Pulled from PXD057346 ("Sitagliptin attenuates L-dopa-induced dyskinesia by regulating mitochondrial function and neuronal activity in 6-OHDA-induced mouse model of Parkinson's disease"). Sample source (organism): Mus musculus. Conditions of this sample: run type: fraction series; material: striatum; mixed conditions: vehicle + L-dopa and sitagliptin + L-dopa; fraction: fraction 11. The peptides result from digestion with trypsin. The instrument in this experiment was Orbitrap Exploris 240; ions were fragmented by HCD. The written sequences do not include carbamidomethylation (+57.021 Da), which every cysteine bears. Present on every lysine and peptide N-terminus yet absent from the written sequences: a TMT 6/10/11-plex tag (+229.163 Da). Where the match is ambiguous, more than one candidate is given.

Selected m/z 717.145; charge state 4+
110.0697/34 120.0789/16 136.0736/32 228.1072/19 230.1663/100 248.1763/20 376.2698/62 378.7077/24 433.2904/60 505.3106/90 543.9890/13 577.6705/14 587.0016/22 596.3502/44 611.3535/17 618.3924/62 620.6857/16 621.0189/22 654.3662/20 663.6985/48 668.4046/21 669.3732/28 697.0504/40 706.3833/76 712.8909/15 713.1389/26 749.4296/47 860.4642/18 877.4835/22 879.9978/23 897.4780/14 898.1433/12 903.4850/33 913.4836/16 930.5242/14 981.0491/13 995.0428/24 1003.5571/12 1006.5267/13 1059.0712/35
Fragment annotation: 376.2698 y1 +K | 505.3106 y2 +E | 618.3924 y3 +I | 749.4296 y4 +M | 877.4835 y5 +Q | 1006.5267 y6 +E | 897.4780 y11++ | 543.9890 b9+++ | 879.9978 b10++ +E | 587.0016 b10+++ | 930.5242 b11++ +T | 620.6857 b11+++ | 995.0428 b12++ +E | 663.6985 b12+++ | 1059.0712 b13++ +Q | 706.3833 b13+++ | 860.4642 y5-NH3 | 712.8909 p-NH3++++ | 230.1663 intact tag | 621.0189 b11+++ M+1 | 713.1389 p-NH3++++ M+1
Top candidate: AKEGVEKAEETEQMIEK (confidence 99%)
Backbone bonds with an ion: 9 of 16
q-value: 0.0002
Measured neutral mass: 2864.551 Da
Order not shown by the fragments: A1-E6, K7-E9